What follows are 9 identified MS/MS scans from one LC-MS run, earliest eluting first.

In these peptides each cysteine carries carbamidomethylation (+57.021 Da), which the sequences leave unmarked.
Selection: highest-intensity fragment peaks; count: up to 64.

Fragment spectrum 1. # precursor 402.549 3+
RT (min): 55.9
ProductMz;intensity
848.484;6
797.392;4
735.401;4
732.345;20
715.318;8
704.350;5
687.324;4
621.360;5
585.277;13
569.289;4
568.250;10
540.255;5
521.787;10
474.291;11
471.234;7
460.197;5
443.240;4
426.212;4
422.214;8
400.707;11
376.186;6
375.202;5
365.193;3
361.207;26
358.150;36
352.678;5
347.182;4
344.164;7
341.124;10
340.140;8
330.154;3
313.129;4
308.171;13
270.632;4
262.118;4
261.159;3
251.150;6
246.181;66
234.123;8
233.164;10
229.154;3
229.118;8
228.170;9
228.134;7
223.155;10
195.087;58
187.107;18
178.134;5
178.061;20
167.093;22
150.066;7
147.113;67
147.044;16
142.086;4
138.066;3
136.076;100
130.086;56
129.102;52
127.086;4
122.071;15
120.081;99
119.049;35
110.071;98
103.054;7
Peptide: YGHINFIDVK - 99%
Molecular formula: C57H84N14O15
Monoisotopic mass: 1204.6241 Da
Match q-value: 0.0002
Organism: Brugia malayi
Annotated peaks: 110.071 is Imm-H, 120.081 is Imm-F, 129.102 is y1-H2O, 130.086 is y1-NH3, 136.076 is Imm-Y, 147.113 is y1, 167.093 is int. GH-CO, 195.087 is int. GH, 223.155 is int. HI-CO, 228.134 is int. IN, 228.170 is y2-H2O, 229.118 is int. ID, 229.154 is y2-NH3, 233.164 is int. FI-CO, 234.123 is int. NF-CO, 246.181 is y2, 251.150 is int. HI, 261.159 is int. FI, 262.118 is int. NF, 308.171 is int. GHI, 330.154 is a3, 340.140 is b3-H2O, 358.150 is b3, 361.207 is y3, 365.193 is int. HIN, 375.202 is int. INF, 376.186 is int. FID, 422.214 is int. GHIN, 443.240 is a4, 471.234 is b4, 474.291 is y4, 521.787 is y9^2+, 568.250 is b5-NH3, 585.277 is b5, 621.360 is y5, 704.350 is a6, 715.318 is b6-NH3, 732.345 is b6, 735.401 is y6, 848.484 is y7

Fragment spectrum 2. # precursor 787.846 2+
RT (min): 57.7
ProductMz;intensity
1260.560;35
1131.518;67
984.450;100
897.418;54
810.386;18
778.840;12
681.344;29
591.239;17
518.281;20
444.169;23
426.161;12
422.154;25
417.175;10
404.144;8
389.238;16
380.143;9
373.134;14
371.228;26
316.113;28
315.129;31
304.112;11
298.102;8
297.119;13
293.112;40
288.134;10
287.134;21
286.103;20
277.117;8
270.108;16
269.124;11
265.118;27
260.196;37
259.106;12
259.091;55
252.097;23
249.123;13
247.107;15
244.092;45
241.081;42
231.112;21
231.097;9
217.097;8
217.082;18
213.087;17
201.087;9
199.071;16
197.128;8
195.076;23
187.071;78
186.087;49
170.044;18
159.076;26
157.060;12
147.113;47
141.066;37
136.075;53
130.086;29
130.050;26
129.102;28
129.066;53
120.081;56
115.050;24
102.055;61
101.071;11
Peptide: AGGEEFSSEYEEIK - 99%
Molecular formula: C68H99N15O28
Monoisotopic mass: 1573.6784 Da
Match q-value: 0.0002
Organism: Brugia malayi
Annotated peaks: 101.071 is a2, 102.055 is Imm-E, 115.050 is int. GG, 120.081 is Imm-F, 129.066 is b2, 129.102 is y1-H2O, 130.086 is y1-NH3, 136.075 is Imm-Y, 147.113 is y1, 159.076 is int. GE-CO, 186.087 is b3, 187.071 is int. GE, 199.071 is int. SE-H2O, 217.082 is int. SE, 231.097 is int. EE-CO, 241.081 is int. EE-H2O, 244.092 is int. GGE, 249.123 is int. EF-CO, 259.091 is int. EE, 259.106 is int. EF-H2O, 260.196 is y2, 265.118 is int. EY-CO, 277.117 is int. EF, 286.103 is int. SSE-H2O, 287.134 is a4, 293.112 is int. EY, 297.119 is b4-H2O, 298.102 is int. GEE-H2O, 304.112 is int. SSE, 315.129 is b4, 316.113 is int. GEE, 371.228 is y3-H2O, 373.134 is int. GGEE, 380.143 is int. SEY, 389.238 is y3, 404.144 is int. EYE-H2O, 422.154 is int. EYE, 426.161 is b5-H2O, 444.169 is b5, 518.281 is y4, 591.239 is b6, 681.344 is y5, 778.840 is precursor-H2O^2+, 810.386 is y6, 897.418 is y7, 984.450 is y8, 1131.518 is y9, 1260.560 is y10

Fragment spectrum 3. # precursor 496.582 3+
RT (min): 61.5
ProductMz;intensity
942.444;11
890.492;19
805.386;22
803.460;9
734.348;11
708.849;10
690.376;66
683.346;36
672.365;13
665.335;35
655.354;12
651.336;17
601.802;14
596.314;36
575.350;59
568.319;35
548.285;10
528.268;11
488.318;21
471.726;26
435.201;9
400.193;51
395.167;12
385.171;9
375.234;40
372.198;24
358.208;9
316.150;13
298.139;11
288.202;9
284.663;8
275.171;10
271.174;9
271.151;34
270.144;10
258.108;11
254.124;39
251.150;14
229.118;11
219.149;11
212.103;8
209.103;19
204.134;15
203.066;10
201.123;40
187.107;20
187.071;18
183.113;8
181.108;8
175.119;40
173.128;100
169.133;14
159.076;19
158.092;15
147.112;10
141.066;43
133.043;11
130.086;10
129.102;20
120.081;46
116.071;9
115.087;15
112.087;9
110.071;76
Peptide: ADVFLHAADLCAGK - 99%
Molecular formula: C65H102N18O20S
Monoisotopic mass: 1486.7238 Da
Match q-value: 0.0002
Organism: Brugia malayi
Annotated peaks: 110.071 is Imm-H, 120.081 is Imm-F, 129.102 is y1-H2O, 130.086 is y1-NH3, 133.043 is Imm-C(cam), 147.112 is y1, 159.076 is a2, 187.071 is b2, 187.107 is y2-NH3, 204.134 is y2, 258.108 is int. AAD, 275.171 is y3, 395.167 is int. HAAD, 435.201 is y4, 471.726 is y9^2+, 528.268 is y10^2+, 548.285 is y5, 601.802 is y11^2+, 651.336 is y12^2+, 655.354 is a6, 665.335 is b6-H2O, 683.346 is b6, 708.849 is y13^2+, 734.348 is y7, 805.386 is y8, 942.444 is y9
Probably co-isolated: NREPVSLDSLSIR [z=3] - 175.119 is y1, 271.151 is b2, 288.202 is y2, 375.234 is y3, 400.193 is b3, 488.318 is y4, 575.350 is y5, 596.314 is b5, 690.376 is y6, 803.460 is y7, 890.492 is y8

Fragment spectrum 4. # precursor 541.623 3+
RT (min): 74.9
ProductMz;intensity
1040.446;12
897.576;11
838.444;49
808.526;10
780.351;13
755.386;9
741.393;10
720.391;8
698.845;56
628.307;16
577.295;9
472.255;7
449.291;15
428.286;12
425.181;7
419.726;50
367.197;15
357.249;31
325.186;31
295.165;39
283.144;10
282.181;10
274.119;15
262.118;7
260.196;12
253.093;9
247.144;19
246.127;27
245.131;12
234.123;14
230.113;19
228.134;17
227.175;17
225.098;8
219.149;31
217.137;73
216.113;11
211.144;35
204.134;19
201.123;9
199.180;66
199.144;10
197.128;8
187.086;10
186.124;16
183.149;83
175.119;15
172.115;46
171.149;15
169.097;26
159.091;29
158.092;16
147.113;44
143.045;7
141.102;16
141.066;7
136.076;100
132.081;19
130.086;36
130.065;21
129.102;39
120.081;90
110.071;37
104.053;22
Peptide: LLGWGEDHSTGIPIK - 90%
Molecular formula: C74H115N19O22
Monoisotopic mass: 1621.8464 Da
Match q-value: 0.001
Annotated peaks: 110.071 is Imm-H, 129.102 is y1-H2O, 130.086 is y1-NH3, 147.113 is y1, 159.091 is Imm-W, 199.180 is a2, 227.175 is b2, 260.196 is y2, 357.249 is y3, 577.295 is y11^2+, 698.845 is y13^2+, 755.386 is y14^2+

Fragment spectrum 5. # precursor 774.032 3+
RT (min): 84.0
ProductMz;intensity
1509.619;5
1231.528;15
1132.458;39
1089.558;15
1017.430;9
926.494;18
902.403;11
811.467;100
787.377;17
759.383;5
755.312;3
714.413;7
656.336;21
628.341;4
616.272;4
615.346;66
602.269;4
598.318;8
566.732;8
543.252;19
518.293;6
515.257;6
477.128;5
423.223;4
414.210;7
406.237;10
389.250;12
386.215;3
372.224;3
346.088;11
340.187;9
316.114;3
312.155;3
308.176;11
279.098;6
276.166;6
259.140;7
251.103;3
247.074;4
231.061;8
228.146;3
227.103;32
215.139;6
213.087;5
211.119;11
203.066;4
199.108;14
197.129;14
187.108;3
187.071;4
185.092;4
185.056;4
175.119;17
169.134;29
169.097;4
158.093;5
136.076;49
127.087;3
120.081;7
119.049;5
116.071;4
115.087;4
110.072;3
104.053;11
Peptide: ARGEELMDDDVYDPVPEITR - 99%
Molecular formula: C98H154N26O37S
Monoisotopic mass: 2319.0689 Da
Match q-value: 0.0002
Organism: Brugia malayi
Annotated peaks: 104.053 is Imm-M, 136.076 is Imm-Y, 158.093 is y1-NH3, 169.134 is int. PV-CO, 175.119 is y1, 185.092 is int. DP-CO, 187.071 is int. GE, 197.129 is int. PV, 199.108 is int. PE-CO, 203.066 is int. DD-CO, 211.119 is b2-NH3, 213.087 is int. DP, 215.139 is int. IT, 227.103 is int. PE, 228.146 is b2, 231.061 is int. DD, 247.074 is int. MD, 251.103 is int. YD-CO, 259.140 is y2-NH3, 276.166 is y2, 279.098 is int. YD, 308.176 is y5^2+, 312.155 is int. DPV, 316.114 is int. GEE, 340.187 is int. PEI, 346.088 is int. DDD, 372.224 is y3-NH3, 386.215 is a4, 389.250 is y3, 406.237 is y7^2+, 414.210 is b4, 423.223 is int. PVPE, 477.128 is int. MDDD, 515.257 is a5, 518.293 is y4, 543.252 is b5, 566.732 is b10^2+, 598.318 is y5-NH3, 615.346 is y5, 616.272 is b11^2+, 628.341 is a6, 656.336 is b6, 714.413 is y6, 755.312 is b13^2+, 759.383 is a7, 787.377 is b7, 811.467 is y7, 902.403 is b8, 926.494 is y8, 1017.430 is b9, 1089.558 is y9, 1132.458 is b10, 1231.528 is b11, 1509.619 is b13

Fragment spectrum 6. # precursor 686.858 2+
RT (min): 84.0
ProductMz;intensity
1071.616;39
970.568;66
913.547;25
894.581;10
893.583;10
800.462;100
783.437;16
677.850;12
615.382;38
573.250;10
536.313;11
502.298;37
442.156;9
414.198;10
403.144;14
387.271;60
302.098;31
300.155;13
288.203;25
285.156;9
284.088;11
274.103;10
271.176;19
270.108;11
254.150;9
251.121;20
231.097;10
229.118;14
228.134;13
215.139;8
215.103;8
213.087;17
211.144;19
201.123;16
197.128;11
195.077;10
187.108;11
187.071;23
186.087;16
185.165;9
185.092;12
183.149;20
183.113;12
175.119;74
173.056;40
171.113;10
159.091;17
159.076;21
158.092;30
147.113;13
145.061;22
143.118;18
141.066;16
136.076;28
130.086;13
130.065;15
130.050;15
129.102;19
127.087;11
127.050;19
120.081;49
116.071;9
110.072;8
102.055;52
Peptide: DGETGLNALDVIR - 99%
Molecular formula: C57H97N17O22
Monoisotopic mass: 1371.6994 Da
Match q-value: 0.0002
Organism: Brugia malayi
Annotated peaks: 102.055 is Imm-E, 141.066 is int. TG-H2O, 143.118 is int. GL-CO, 145.061 is a2, 158.092 is y1-NH3, 159.076 is int. TG, 171.113 is int. GL, 173.056 is b2, 175.119 is y1, 186.087 is int. NA, 187.071 is int. GE, 187.108 is int. DV-CO, 201.123 is int. LD-CO, 213.087 is int. ET-H2O, 215.103 is int. DV, 228.134 is int. LN, 229.118 is int. LD, 231.097 is int. ET, 271.176 is y2-NH3, 274.103 is a3, 284.088 is b3-H2O, 285.156 is int. GLN, 288.203 is y2, 300.155 is int. ALD, 302.098 is b3, 387.271 is y3, 403.144 is b4, 414.198 is int. NALD, 442.156 is b5-H2O, 502.298 is y4, 536.313 is y10^2+, 573.250 is b6, 615.382 is y5, 677.850 is precursor-H2O^2+, 783.437 is y7-NH3, 800.462 is y7, 913.547 is y8, 970.568 is y9, 1071.616 is y10

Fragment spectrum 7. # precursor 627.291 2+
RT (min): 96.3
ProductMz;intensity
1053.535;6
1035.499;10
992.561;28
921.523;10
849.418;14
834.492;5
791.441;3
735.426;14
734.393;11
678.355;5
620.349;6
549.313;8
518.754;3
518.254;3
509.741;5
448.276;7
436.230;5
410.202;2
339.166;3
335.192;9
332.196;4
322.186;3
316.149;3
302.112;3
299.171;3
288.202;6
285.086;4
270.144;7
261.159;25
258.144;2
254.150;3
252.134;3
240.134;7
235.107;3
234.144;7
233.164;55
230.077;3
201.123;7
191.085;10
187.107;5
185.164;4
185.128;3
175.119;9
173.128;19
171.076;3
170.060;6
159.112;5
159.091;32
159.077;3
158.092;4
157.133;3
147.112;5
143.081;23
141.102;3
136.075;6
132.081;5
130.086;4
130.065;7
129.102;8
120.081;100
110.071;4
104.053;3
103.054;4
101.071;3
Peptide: SMWDNALNFR - 99%
Molecular formula: C55H80N16O16S
Monoisotopic mass: 1252.5659 Da
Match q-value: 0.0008
Organism: Brugia malayi
Annotated peaks: 104.053 is Imm-M, 120.081 is Imm-F, 158.092 is y1-NH3, 159.091 is Imm-W, 175.119 is y1, 191.085 is a2, 299.171 is int. NAL, 322.186 is y2, 436.230 is y3, 509.741 is y8-NH3^2+, 518.254 is y8^2+, 518.754 is y8^2+ isotope, 549.313 is y4, 620.349 is y5, 734.393 is y6, 849.418 is y7, 1035.499 is y8
Probably co-isolated: FLASVSTVLTSK [z=2] - 147.112 is y1, 234.144 is y2, 261.159 is b2, 332.196 is b3, 335.192 is y3, 448.276 is y4, 735.426 is y7, 834.492 is y8, 921.523 is y9, 992.561 is y10

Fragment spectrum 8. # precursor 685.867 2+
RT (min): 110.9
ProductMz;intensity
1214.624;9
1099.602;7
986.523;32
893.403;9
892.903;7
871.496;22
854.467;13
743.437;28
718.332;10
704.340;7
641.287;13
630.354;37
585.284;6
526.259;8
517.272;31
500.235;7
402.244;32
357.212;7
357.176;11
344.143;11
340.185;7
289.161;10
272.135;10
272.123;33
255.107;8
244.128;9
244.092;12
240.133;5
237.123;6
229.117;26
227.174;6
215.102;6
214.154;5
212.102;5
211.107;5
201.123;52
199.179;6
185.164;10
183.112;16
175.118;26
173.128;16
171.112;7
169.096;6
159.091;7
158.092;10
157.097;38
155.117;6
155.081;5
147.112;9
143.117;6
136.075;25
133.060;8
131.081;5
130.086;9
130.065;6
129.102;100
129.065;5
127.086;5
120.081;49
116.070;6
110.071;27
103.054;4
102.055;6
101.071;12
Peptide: GVDLDQLLDLNR - 99%
Molecular formula: C58H99N17O21
Monoisotopic mass: 1369.7201 Da
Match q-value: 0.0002
Organism: Brugia malayi
Annotated peaks: 101.071 is Imm-Q, 129.102 is a2, 157.097 is b2, 158.092 is y1-NH3, 175.118 is y1, 199.179 is int. LL-CO, 201.123 is int. DL-CO, 215.102 is int. VD, 227.174 is int. LL, 229.117 is int. DL, 244.092 is int. DQ, 244.128 is a3, 272.123 is b3, 272.135 is y2-NH3, 289.161 is y2, 344.143 is int. DLD, 357.176 is int. LDQ, 402.244 is y3, 500.235 is b5, 517.272 is y4, 630.354 is y5, 743.437 is y6, 871.496 is y7, 986.523 is y8, 1099.602 is y9, 1214.624 is y10

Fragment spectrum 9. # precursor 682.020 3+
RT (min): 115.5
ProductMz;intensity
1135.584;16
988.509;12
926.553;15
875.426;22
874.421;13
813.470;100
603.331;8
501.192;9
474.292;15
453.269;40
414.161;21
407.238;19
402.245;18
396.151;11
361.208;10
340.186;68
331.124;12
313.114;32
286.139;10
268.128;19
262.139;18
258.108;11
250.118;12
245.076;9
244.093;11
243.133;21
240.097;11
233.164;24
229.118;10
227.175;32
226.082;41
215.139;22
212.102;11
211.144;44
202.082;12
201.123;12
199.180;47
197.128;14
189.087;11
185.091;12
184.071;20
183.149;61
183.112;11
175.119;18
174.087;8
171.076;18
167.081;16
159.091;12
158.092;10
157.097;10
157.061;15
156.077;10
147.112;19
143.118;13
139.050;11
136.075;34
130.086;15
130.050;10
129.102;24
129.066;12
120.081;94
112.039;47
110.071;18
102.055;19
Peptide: (ac)-SNSTSSNPSTLLPLELVDK - 99%
Molecular formula: C87H146N22O34
Monoisotopic mass: 2043.0372 Da
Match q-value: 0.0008
Organism: Brugia malayi
Annotated peaks: 102.055 is a1, 129.102 is y1-H2O, 130.050 is b1, 130.086 is y1-NH3, 147.112 is y1, 226.082 is b2-H2O, 244.093 is b2, 262.139 is y2, 268.128 is int. PST-H2O, 286.139 is int. PST, 313.114 is b3-H2O, 331.124 is b3, 340.186 is int. PLE, 361.208 is y3, 407.238 is y7^2+, 414.161 is b4-H2O, 453.269 is int. LPLE, 474.292 is y4, 501.192 is b5-H2O, 603.331 is y5, 813.470 is y7, 926.553 is y8

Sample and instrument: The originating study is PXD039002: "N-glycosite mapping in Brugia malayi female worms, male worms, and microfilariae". The analysed material came from Brugia malayi. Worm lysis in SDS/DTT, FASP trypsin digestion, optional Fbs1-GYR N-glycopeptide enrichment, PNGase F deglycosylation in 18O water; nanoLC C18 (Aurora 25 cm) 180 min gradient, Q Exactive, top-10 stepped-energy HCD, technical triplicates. Sample conditions: material: microfilariae; time: microfilariae; treatment: PNGase F deglycosylation in 18O water; extract: total tryptic peptides (no enrichment). Enzyme: trypsin. The instrument was Q Exactive, and the fragmentation method was HCD.